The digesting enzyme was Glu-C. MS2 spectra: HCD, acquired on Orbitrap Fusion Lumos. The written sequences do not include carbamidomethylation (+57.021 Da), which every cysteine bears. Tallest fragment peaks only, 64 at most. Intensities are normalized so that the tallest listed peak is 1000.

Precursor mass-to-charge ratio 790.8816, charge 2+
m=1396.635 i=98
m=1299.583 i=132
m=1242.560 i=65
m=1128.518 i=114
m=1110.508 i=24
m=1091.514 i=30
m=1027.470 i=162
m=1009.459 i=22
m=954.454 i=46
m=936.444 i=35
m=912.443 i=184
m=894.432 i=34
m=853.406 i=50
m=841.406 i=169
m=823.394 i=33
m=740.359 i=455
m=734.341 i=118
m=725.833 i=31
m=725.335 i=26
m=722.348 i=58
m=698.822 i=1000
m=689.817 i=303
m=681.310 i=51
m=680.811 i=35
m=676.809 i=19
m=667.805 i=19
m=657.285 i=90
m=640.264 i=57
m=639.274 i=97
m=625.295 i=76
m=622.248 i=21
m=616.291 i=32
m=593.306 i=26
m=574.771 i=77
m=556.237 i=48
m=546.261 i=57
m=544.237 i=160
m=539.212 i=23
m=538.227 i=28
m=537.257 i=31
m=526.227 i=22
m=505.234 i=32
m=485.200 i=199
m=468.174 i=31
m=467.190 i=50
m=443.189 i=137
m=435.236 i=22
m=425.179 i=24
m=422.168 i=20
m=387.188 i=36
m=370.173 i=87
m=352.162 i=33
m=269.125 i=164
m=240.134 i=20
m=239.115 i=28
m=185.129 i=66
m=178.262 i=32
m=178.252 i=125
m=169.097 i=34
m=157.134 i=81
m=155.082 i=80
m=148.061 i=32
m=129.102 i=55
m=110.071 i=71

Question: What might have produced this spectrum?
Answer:
  IAPGNTDATPVTHGTE (near certain, 99%)

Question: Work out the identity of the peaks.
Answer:
ion	m/z
imm H	110.071
y1	148.061
internal PG	155.082
a2	157.134
internal AP	169.097
b2	185.129
internal TH	239.115
internal PGN	269.125
internal PGNT	370.173
y4-18	425.179
b5-18	435.236
y4	443.189
internal PGNTD	485.200
y10-18^2+	505.234
y5-18	526.227
y5	544.237
internal PGNTDA	556.237
internal PVTHGT	593.306
y6-18	625.295
y14-18^2+	689.817
y14^2+	698.822
b8-18	722.348
y15-18^2+	725.335
y15-17^2+	725.833
y15^2+	734.341
b8	740.359
b9-18	823.394
b9	841.406
y9-18	894.432
y9	912.443
y10-18	1009.459
y10	1027.470
y11-18	1110.508
y11	1128.518
y12	1242.560
y13	1299.583
y14	1396.635

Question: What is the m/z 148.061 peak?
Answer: m/z 148.061 represents y1, namely the last residue (E), charge 1+.

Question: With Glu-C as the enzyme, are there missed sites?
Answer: No missed sites.

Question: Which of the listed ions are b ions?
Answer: b2, b8 and b9.

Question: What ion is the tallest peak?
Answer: m/z 698.822 is due to y14^2+, that is, the last 14 residues (PGNTDATPVTHGTE), charge 2+.